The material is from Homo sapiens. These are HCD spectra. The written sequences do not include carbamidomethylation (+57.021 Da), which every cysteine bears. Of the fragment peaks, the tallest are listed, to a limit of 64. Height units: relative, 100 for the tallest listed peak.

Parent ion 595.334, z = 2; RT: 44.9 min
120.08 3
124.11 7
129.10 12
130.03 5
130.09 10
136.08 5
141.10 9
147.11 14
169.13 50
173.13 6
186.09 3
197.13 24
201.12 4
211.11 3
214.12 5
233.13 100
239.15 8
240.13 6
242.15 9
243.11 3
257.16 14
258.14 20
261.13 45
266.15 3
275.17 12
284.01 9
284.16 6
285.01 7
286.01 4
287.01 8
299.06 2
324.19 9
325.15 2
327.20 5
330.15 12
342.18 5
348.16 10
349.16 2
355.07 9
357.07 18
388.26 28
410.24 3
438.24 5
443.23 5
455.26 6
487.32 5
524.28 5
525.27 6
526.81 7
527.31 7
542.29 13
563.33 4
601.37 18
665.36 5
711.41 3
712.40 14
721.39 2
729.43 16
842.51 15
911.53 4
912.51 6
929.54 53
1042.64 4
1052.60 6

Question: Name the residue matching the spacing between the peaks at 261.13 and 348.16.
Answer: A gap of 87.03 fits serine (S), residue mass 87.03.

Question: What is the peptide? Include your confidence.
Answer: M[Oxidation]LSLQNVIQK
Reliability: 0.99
Not ruled out: nothing close

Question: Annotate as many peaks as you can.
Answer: {"a2": 233.13, "y8": 929.54, "b2": 261.13, "y3": 388.26, "b2-CH4SO": 197.13, "y2-NH3": 258.14, "y5": 601.37, "y6": 729.43, "y7": 842.51, "y2-H2O": 257.16, "y1": 147.11, "y6-NH3": 712.40, "y2": 275.17, "y1-H2O": 129.10, "b3-H2O": 330.15, "b3": 348.16, "y1-NH3": 130.09, "LQ internal": 242.15, "y8-NH3": 912.51, "b3-CH4SO": 284.16, "LS-CO internal": 173.13, "LQNV internal": 455.26, "y4": 487.32, "b4-H2O": 443.23, "NV internal": 214.12, "QNV internal": 342.18, "NVI internal": 327.20, "y8-H2O": 911.53, "p-CH4SO++": 563.33, "LS internal": 201.12, "QN internal": 243.11}

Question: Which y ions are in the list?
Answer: y1, y2, y3, y4, y5, y6, y7 and y8.